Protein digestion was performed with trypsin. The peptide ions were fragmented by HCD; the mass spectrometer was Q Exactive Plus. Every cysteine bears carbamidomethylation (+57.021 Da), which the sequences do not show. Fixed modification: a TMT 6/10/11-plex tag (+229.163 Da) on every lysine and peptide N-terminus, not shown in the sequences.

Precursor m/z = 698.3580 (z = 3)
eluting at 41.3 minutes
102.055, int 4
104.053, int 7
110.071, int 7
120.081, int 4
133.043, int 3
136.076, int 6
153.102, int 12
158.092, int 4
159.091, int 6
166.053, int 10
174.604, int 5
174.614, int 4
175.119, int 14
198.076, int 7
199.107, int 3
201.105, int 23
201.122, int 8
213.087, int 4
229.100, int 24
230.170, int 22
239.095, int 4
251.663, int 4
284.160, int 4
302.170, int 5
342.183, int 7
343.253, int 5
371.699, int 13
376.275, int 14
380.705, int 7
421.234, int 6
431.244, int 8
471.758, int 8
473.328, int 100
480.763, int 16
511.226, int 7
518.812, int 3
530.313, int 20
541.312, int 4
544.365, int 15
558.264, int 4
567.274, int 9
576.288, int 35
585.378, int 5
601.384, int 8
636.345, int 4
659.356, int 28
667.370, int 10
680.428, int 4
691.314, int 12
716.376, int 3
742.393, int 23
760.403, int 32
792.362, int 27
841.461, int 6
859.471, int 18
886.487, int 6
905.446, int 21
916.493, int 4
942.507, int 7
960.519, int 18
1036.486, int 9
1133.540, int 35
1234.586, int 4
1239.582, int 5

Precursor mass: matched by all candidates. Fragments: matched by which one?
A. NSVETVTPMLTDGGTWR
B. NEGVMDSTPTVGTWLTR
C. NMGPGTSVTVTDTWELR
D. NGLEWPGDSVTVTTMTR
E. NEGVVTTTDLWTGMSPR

A fits best. b and y ions matched: 15 for A, 1 for B, 2 for C, 1 for D and 1 for E.

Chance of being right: 0.99
Peak labels:
- 576.288: y5
- 1133.540: y10
- 760.403: b5
- 659.356: b4
- 792.362: y7
- 229.100: internal PM
- 201.105: internal PM-CO
- 742.393: b5-H2O
- 230.170: tag ion
- 905.446: y8
- 530.313: b3
- 859.471: b6
- 960.519: b7
- 175.119: y1
- 691.314: y6
- 567.274: y10²⁺
- 1036.486: y9
- 201.122: internal TV
- 431.244: b2
- 104.053: imm(M)
- 942.507: b7-H2O
- 342.183: internal PML
- 841.461: b6-H2O
- 159.091: imm(W)
- 302.170: internal TVT
- 1234.586: y11
- 284.160: internal TVT-H2O
- 102.055: imm(E)
- 158.092: y1-NH3
- 558.264: y10-H2O²⁺
- 199.107: internal TP